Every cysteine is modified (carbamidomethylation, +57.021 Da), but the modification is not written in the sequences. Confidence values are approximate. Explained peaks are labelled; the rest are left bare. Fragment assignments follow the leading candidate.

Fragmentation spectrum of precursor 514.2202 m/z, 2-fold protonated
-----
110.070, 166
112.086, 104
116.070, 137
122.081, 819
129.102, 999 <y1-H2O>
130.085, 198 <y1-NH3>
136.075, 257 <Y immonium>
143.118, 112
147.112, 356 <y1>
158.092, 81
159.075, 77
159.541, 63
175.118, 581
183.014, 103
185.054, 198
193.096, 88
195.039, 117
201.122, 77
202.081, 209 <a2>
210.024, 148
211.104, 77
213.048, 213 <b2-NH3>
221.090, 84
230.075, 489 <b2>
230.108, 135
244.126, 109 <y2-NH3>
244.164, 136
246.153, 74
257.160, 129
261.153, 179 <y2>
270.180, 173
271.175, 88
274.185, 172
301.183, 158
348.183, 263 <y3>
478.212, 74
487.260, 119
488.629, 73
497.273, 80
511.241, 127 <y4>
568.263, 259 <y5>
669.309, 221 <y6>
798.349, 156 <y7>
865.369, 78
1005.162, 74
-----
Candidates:
* DNETGYSNK (very high)
Modified residues: none
Precursor mass error: +0.4 ppm
Share of listed intensity explained: 47%
Bonds covered: 7 of 8
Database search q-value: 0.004
Measured neutral mass: 1026.426 Da
Termini: one end was not made by the enzyme
Order taken from the database: D1-N2

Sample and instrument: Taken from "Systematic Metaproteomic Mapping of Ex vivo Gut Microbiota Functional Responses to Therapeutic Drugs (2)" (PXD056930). Sample conditions: organism: human gut metagenome; material: feces (ex vivo cultured gut microbiota). Digestion of the proteins employed trypsin. Tandem mass spectra were obtained on Orbitrap Exploris 480 by means of HCD fragmentation.